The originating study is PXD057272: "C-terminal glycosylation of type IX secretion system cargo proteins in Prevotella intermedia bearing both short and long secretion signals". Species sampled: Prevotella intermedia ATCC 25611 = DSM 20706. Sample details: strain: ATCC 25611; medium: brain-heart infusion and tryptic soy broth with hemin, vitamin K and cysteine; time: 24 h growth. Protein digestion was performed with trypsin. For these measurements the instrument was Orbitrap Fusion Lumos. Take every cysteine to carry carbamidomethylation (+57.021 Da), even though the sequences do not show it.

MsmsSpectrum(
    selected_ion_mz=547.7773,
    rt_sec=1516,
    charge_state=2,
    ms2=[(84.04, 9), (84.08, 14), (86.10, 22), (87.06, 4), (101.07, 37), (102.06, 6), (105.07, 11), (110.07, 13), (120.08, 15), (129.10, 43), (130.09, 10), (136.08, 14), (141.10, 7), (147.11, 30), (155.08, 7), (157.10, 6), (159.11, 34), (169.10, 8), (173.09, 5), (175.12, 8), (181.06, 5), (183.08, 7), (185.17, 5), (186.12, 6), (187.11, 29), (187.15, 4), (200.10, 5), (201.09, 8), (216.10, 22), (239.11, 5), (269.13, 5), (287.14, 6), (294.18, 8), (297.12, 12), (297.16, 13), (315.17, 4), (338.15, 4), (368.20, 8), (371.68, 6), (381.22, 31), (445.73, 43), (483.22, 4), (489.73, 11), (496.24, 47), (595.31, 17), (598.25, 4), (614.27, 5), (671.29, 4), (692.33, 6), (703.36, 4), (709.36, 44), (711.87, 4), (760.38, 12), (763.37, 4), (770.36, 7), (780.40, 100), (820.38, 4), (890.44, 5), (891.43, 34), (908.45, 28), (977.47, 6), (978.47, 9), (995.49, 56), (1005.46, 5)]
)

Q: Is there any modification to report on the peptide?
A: No, none.

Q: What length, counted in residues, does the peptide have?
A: A total of 10 residues.

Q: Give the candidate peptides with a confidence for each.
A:
#1 VSQANVDSFK [0.99]

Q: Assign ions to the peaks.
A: 147.11 -> y1, 294.18 -> y2, 381.22 -> y3, 496.24 -> y4, 595.31 -> y5, 709.36 -> y6, 780.40 -> y7, 908.45 -> y8, 995.49 -> y9, 187.11 -> b2, 315.17 -> b3, 129.10 -> y1-H2O, 130.09 -> y1-NH3, 692.33 -> y6-NH3, 763.37 -> y7-NH3, 890.44 -> y8-H2O, 891.43 -> y8-NH3, 445.73 -> y8-H2O++, 977.47 -> y9-H2O, 489.73 -> y9-NH3++, 169.10 -> b2-H2O, 297.16 -> b3-H2O, 368.20 -> b4-H2O, 483.22 -> b5-NH3, 159.11 -> a2, 200.10 -> internal-QA, 216.10 -> internal-SQ, 269.13 -> internal-SQA-H2O, 287.14 -> internal-SQA, 84.04 -> imm(Q-NH3), 84.08 -> imm(K-NH3), 87.06 -> imm(N), 101.07 -> imm(Q), 120.08 -> imm(F)

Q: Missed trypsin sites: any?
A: No missed sites.

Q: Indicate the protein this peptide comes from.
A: Multifunctional fusion protein (secD, A0A2G8I9Q0), residues 793 to 802; the same sequence is also encoded elsewhere (other genes: 1).